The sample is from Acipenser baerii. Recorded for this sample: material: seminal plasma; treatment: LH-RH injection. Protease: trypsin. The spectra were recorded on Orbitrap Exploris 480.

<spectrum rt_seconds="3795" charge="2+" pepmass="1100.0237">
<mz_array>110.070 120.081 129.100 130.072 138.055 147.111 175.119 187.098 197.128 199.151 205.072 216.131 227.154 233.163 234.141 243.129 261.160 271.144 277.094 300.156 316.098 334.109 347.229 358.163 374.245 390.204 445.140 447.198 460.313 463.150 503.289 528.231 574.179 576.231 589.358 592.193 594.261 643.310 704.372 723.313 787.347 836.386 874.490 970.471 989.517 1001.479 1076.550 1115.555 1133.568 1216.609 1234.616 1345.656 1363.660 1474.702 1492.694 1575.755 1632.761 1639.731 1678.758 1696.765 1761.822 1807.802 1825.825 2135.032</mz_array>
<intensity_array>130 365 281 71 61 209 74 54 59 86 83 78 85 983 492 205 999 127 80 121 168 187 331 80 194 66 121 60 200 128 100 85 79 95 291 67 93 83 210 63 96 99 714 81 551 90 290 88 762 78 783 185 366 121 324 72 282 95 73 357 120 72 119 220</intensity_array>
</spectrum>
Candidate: FIIEGM(ox)EETGSN(deam)GLDELISK [99%]
Modifications: oxidation on M6 and deamidation on N12
Chemical formula: C94H151N21O37S
Precursor error: +1.3 ppm
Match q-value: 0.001
Order not fixed by the main ion series: F1-I2, G13-L14
Matched peaks: 120.081 -> imm. F, 147.111 -> y1, 216.131 -> y2-H2O, 233.163 -> a2, 234.141 -> y2, 261.160 -> b2, 300.156 -> int(IEG), 316.098 -> int(EGM(ox)-H2O), 334.109 -> int(EGM(ox)), 347.229 -> y3, 358.163 -> int(LDE), 374.245 -> b3, 460.313 -> y4, 463.150 -> int(EGM(ox)E), 503.289 -> b4, 589.358 -> y5, 704.372 -> y6, 836.386 -> b7, 874.490 -> y8, 989.517 -> y9, 1076.550 -> y10, 1115.555 -> y11-H2O, 1133.568 -> y11, 1216.609 -> y12-H2O, 1234.616 -> y12, 1345.656 -> y13-H2O, 1363.660 -> y13, 1474.702 -> y14-H2O, 1492.694 -> y14, 1632.761 -> y16-CH4SO, 1639.731 -> y15, 1678.758 -> y16-H2O, 1696.765 -> y16, 1807.802 -> y17-H2O, 1825.825 -> y17